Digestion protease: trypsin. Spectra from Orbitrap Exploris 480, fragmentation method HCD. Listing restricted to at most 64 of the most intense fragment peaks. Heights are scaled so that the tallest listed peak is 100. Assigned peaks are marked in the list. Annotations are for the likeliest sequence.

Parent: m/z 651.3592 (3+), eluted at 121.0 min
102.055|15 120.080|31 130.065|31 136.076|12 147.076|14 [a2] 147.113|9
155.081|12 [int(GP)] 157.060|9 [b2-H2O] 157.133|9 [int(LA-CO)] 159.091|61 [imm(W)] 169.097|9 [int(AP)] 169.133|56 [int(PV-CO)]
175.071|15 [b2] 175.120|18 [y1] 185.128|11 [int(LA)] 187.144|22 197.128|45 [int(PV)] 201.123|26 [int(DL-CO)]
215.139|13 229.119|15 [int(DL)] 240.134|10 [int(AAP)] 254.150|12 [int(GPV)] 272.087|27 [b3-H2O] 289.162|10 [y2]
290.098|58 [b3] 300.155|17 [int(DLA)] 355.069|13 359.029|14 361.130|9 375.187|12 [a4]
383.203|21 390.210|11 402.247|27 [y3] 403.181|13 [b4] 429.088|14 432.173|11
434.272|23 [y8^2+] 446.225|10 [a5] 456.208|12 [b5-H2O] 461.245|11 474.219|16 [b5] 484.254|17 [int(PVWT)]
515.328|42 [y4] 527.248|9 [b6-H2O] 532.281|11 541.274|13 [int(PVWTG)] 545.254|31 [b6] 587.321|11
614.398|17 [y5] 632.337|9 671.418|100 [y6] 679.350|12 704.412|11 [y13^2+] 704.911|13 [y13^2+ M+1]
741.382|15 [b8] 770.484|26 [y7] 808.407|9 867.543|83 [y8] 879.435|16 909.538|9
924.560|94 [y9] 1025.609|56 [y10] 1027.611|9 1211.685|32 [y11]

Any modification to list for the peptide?
Modifications to report: none.

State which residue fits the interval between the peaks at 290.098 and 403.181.
The residue matching the gap of 113.083 is leucine or isoleucine (L/I), residue mass 113.084.

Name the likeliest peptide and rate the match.
  SSDLAAPVWTGPVGVLINR (99%)

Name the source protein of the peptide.
Exported tail-specific protease (prC, Q1M4I1, Rhizobium johnstonii), residues 443 to 461; number of other genes with the same peptide: 1.

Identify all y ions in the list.
y1, y2, y3, y4, y5, y6, y7, y8, y9, y10, y11 and y13.

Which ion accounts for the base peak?
At m/z 671.418: y6, corresponding to the last 6 residues (GVLINR), charge 1+.

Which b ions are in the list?
b2, b3, b4, b5, b6 and b8.